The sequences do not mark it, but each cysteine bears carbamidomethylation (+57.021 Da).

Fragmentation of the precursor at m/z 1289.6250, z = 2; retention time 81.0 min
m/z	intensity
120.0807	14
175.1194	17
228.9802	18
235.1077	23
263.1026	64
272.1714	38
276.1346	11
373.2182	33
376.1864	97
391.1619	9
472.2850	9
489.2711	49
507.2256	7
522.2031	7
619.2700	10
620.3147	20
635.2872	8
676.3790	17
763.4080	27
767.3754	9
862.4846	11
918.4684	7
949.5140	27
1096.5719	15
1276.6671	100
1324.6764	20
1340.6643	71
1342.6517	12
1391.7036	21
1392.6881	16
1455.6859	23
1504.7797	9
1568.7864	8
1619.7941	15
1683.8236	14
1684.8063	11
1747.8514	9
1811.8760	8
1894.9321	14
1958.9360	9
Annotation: 120.08 (Imm-F); 175.12 (y1); 235.11 (a2); 263.10 (b2); 272.17 (y2); 276.13 (internal FQ); 373.22 (y3); 376.19 (b3); 391.16 (internal FQD); 472.29 (y4); 489.27 (b4); 522.20 (internal MFQD); 620.31 (b5); 676.38 (y6); 763.41 (y7); 767.38 (b6); 862.48 (y8); 949.51 (y9); 1096.57 (y10); 1276.67 (y12-CH4SO); 1340.66 (y12); 1391.70 (y13-CH4SO); 1455.69 (y13); 1504.78 (y14-CH4SO); 1568.79 (y14); 1683.82 (y15); 1811.88 (y16); 1894.93 (y17-CH4SO); 1958.94 (y17)
Ranking: {"DFLLMFQDLDPM(ox)FSVSGFVTPR": "almost certain, 99%"}
PTMs: oxidation on M12
Elemental formula: C119H176N26O34S2
Explained intensity: 85%
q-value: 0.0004
Observed mass: 2577.235 Da

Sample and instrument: Sample conditions: organism: Metallosphaera javensis and Candidatus Micrarchaeota ARM-1; material: whole cells; treatment: co-culture with symbiont ARM-1. Protein digestion was performed with trypsin. Spectra were recorded on Orbitrap Exploris 480 using HCD fragmentation.